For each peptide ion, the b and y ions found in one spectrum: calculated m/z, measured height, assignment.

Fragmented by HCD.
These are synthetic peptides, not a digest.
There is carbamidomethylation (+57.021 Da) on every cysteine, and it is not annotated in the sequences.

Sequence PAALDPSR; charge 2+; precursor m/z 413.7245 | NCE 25
x 169.097 ab 52 ion b2
x 175.119 ab 4 ion y1
x 240.134 ab 33 ion b3
x 329.680 ab 1 ion y6^2+
x 353.218 ab 8 ion b4
x 359.204 ab 93 ion y3
x 468.245 ab 32 ion b5
x 474.231 ab 23 ion y4
x 587.315 ab 28 ion y5
x 658.352 ab 100 ion y6
x 729.389 ab 71 ion y7

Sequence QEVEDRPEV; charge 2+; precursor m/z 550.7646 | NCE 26
x 118.086 ab 9 ion y1
x 258.108 ab 27 ion b2
x 344.182 ab 15 ion y3
x 357.177 ab 6 ion b3
x 422.214 ab 27 ion y7^2+
x 492.225 ab 10 ion b8^2+
x 500.283 ab 19 ion y4
x 615.310 ab 61 ion y5
x 744.352 ab 100 ion y6
x 843.421 ab 80 ion y7
x 972.463 ab 11 ion y8

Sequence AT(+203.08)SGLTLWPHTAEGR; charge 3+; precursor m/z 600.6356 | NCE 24
x 175.119 ab 3 ion y1
x 232.140 ab 5 ion y2
x 432.220 ab 4 ion y4
x 477.233 ab 7 ion y8^2+
x 533.268 ab 15 ion y5
x 584.299 ab 28 ion y10^2+
x 669.352 ab 18 ion y12^2+
x 712.868 ab 73 ion y13^2+
x 767.379 ab 100 ion y7
x 953.459 ab 61 ion y8
x 1066.543 ab 13 ion y9
x 1167.591 ab 21 ion y10
x 1424.728 ab 14 ion y13

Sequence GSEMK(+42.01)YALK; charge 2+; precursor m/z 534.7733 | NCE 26
x 145.061 ab 26 ion b2
x 147.113 ab 34 ion y1
x 260.197 ab 26 ion y2
x 274.103 ab 25 ion b3
x 331.234 ab 29 ion y3
x 332.705 ab 5 ion y5^2+
x 398.225 ab 15 ion y6^2+
x 405.144 ab 5 ion b4
x 462.747 ab 11 ion y7^2+
x 494.297 ab 63 ion y4
x 506.263 ab 13 ion y8^2+
x 575.249 ab 5 ion b5
x 664.403 ab 79 ion y5
x 738.313 ab 3 ion b6
x 795.443 ab 100 ion y6
x 809.350 ab 5 ion b7
x 922.434 ab 4 ion b8
x 924.486 ab 43 ion y7

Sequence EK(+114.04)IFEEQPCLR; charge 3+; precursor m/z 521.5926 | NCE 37
x 175.119 ab 14 ion y1
x 273.147 ab 16 ion y4^2+
x 288.203 ab 10 ion y2
x 372.188 ab 8 ion b2
x 448.234 ab 17 ion y3
x 485.272 ab 8 ion b3
x 545.286 ab 100 ion y4
x 596.295 ab 3 ion y9^2+
x 632.340 ab 3 ion b4
x 673.345 ab 8 ion y5
x 761.383 ab 5 ion b5
x 802.388 ab 3 ion y6
x 890.425 ab 2 ion b6
x 931.430 ab 1 ion y7

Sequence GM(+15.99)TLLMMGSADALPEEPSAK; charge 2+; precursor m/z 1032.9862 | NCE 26
x 147.113 ab 2 ion y1
x 306.112 ab 5 ion b3
x 402.235 ab 37 ion y4
x 419.196 ab 7 ion b4
x 531.277 ab 5 ion y5
x 532.280 ab 8 ion b5
x 663.320 ab 8 ion b6
x 757.373 ab 100 ion y7
x 794.361 ab 10 ion b7
x 870.457 ab 15 ion y8
x 941.494 ab 8 ion y9
x 1009.452 ab 3 ion b10
x 1056.521 ab 13 ion y10
x 1124.479 ab 5 ion b11
x 1127.558 ab 10 ion y11
x 1195.516 ab 8 ion b12
x 1214.590 ab 9 ion y12
x 1271.611 ab 35 ion y13
x 1308.600 ab 17 ion b13
x 1402.652 ab 16 ion y14
x 1533.692 ab 14 ion y15
x 1534.695 ab 7 ion b15
x 1646.776 ab 5 ion y16

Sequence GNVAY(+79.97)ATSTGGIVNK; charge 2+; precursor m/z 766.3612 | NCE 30
x 147.113 ab 8 ion y1
x 172.072 ab 94 ion b2
x 261.156 ab 39 ion y2
x 271.140 ab 85 ion b3
x 342.177 ab 23 ion b4
x 360.224 ab 30 ion y3
x 530.330 ab 7 ion y5
x 585.207 ab 24 ion b5
x 587.351 ab 38 ion y6
x 631.295 ab 20 ion y12^2+
x 656.244 ab 7 ion b6
x 680.829 ab 7 ion y13^2+
x 688.399 ab 29 ion y7
x 775.431 ab 65 ion y8
x 876.479 ab 70 ion y9
x 947.516 ab 100 ion y10
x 1190.545 ab 96 ion y11
x 1261.582 ab 90 ion y12

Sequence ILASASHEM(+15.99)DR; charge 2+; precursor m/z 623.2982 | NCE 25
x 175.119 ab 14 ion y1
x 227.175 ab 44 ion b2
x 298.213 ab 18 ion b3
x 456.282 ab 4 ion b5
x 474.696 ab 24 ion y8^2+
x 510.214 ab 100 ion y9^2+
x 566.224 ab 14 ion y4
x 566.756 ab 63 ion y10^2+
x 703.283 ab 22 ion y5
x 790.315 ab 40 ion y6
x 809.415 ab 6 ion b8
x 861.352 ab 23 ion y7
x 948.384 ab 35 ion y8
x 1019.421 ab 62 ion y9
x 1071.478 ab 15 ion b10

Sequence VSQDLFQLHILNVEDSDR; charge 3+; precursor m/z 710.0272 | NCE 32
x 175.119 ab 37 ion y1
x 187.108 ab 31 ion b2
x 290.146 ab 4 ion y2
x 315.166 ab 3 ion b3
x 377.178 ab 51 ion y3
x 430.193 ab 12 ion b4
x 492.205 ab 30 ion y4
x 543.277 ab 6 ion b5
x 599.297 ab 32 ion y10^2+
x 621.247 ab 43 ion y5
x 655.839 ab 20 ion y11^2+
x 719.868 ab 19 ion y12^2+
x 720.316 ab 23 ion y6
x 793.402 ab 70 ion y13^2+
x 834.359 ab 64 ion y7
x 849.944 ab 45 ion y14^2+
x 907.458 ab 90 ion y15^2+
x 947.443 ab 100 ion y8
x 971.487 ab 23 ion y16^2+
x 977.481 ab 3 ion b17^2+
x 1015.003 ab 62 ion y17^2+
x 1060.527 ab 59 ion y9
x 1197.586 ab 63 ion y10
x 1310.670 ab 22 ion y11
x 1408.758 ab 2 ion b12
x 1438.729 ab 9 ion y12
x 1585.797 ab 4 ion y13

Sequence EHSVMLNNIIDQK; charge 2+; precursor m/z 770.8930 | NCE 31
x 147.113 ab 19 ion y1
x 267.109 ab 100 ion b2
x 275.171 ab 27 ion y2
x 354.141 ab 35 ion b3
x 390.198 ab 42 ion y3
x 453.209 ab 15 ion b4
x 503.282 ab 27 ion y4
x 584.250 ab 12 ion b5
x 616.366 ab 8 ion y5
x 697.334 ab 12 ion b6
x 706.372 ab 4 ion y12^2+
x 730.409 ab 12 ion y6
x 811.377 ab 4 ion b7
x 844.452 ab 19 ion y7
x 925.420 ab 12 ion b8
x 957.536 ab 19 ion y8
x 1038.504 ab 8 ion b9
x 1088.577 ab 31 ion y9
x 1187.645 ab 15 ion y10
x 1274.677 ab 35 ion y11

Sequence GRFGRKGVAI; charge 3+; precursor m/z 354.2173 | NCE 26
x 132.102 ab 28 ion y1
x 203.139 ab 8 ion y2
x 214.130 ab 1 ion b2
x 351.712 ab 1 ion b6^2+
x 380.222 ab 6 ion b7^2+
x 429.756 ab 28 ion b8^2+
x 465.275 ab 100 ion b9^2+

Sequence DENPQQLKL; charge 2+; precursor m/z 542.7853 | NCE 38
x 132.102 ab 15 ion y1
x 245.077 ab 100 ion b2
x 260.197 ab 63 ion y2
x 359.120 ab 17 ion b3
x 363.729 ab 26 ion y6^2+
x 373.281 ab 14 ion y3
x 501.340 ab 27 ion y4
x 629.398 ab 12 ion y5
x 726.451 ab 84 ion y6
x 840.494 ab 14 ion y7

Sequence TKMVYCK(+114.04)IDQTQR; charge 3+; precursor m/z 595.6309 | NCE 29
x 175.119 ab 9 ion y1
x 181.099 ab 3 ion b3^2+
x 230.150 ab 30 ion b2
x 303.178 ab 7 ion y2
x 361.190 ab 15 ion b3
x 380.701 ab 2 ion y6^2+
x 404.225 ab 20 ion y3
x 460.259 ab 16 ion b4
x 501.770 ab 8 ion y7^2+
x 513.249 ab 6 ion b7^2+
x 532.284 ab 33 ion y4
x 569.791 ab 2 ion b8^2+
x 581.785 ab 26 ion y8^2+
x 623.322 ab 8 ion b5
x 647.311 ab 100 ion y5
x 663.317 ab 41 ion y9^2+
x 712.851 ab 13 ion y10^2+
x 760.395 ab 51 ion y6
x 778.371 ab 32 ion y11^2+
x 783.353 ab 6 ion b6
x 842.419 ab 5 ion y12^2+
x 1002.533 ab 15 ion y7
x 1025.491 ab 7 ion b7
x 1162.563 ab 8 ion y8
x 1325.627 ab 7 ion y9